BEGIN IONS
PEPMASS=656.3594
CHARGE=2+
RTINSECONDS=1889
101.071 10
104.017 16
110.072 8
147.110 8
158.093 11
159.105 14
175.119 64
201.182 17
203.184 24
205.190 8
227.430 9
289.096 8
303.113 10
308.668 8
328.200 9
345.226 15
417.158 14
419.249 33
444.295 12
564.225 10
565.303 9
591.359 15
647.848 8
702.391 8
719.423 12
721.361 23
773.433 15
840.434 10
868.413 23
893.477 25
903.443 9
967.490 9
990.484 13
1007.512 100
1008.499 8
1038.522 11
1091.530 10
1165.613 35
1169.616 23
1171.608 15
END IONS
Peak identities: y1 = 175.119, y3 = 345.226, y4 = 444.295, y5 = 591.359, y6 = 719.423, y7 = 893.477, b1 = 419.249, b3 = 721.361, b4 = 868.413, b5 = 967.490, b6 = 1038.522, y1-NH3 = 158.093, y3-NH3 = 328.200, y6-NH3 = 702.391, a2 = 565.303, a4 = 840.434, p-NH3++ = 647.848, internal-C[Propionamide]Q = 303.113, imm Q = 101.071
Interpretation: [iTRAQ8plex]-NC[Propionamide]QFVAVR
Certainty: 0.90
Mods: an iTRAQ 8-plex tag on the N-terminus and propionamide on C2; Monoisotopic mass: 1310.7072 Da; Share of listed intensity explained: 46%; Backbone bonds with an ion: 7 of 7; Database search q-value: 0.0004; Protein's organism: Capra hircus

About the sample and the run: Sample species: Capra hircus. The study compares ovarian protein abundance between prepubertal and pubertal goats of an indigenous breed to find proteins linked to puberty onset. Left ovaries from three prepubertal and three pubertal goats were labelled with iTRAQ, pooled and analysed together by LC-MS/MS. Sample details: strain: Anhui white goat; material: ovary; itraq mix: prepubertal and pubertal ovaries. Peptides were produced with trypsin as the protease. The mass spectrometer used for acquisition was Q Exactive HF.